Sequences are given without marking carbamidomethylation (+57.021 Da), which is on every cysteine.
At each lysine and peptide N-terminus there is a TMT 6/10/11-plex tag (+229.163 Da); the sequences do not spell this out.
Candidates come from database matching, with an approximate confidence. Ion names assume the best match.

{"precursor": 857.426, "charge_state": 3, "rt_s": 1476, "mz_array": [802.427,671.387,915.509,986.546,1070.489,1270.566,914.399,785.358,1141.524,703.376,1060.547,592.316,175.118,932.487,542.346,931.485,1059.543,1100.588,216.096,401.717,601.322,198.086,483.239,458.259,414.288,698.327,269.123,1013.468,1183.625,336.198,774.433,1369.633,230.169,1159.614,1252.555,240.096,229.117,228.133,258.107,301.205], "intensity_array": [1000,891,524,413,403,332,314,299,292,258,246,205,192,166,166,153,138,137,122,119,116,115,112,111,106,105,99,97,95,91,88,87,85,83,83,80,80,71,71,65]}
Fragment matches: {"y1": 175.118, "internal-NT-H2O": 198.086, "internal-NT": 216.096, "internal-AGV": 228.133, "internal-VE": 229.117, "whole tag": 230.169, "internal-QE-H2O": 240.096, "internal-QE": 258.107, "b1": 301.205, "b2": 414.288, "y5": 483.239, "b3": 542.346, "b4": 671.387, "y7": 698.327, "a5": 774.433, "y8": 785.358, "b5": 802.427, "y9": 914.399, "b6": 915.509, "b7": 986.546, "y10": 1013.468, "y11": 1070.489, "b8": 1100.588, "y12": 1141.524, "b9-H2O": 1183.625, "y13-H2O": 1252.555, "y13": 1270.566, "y14": 1369.633}
Assignment: ALQEMLANTVEAGVESSQGGGHR (99%)
Modifications: only the fixed ones; Share of listed intensity explained: 78%; Bond coverage: 18 of 22; Precursor neutral mass: 2569.256 Da; Stretches of unproven order: S17-Q18, G19-H22

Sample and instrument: The peptides come from proteins digested with trypsin. Fragmentation = HCD.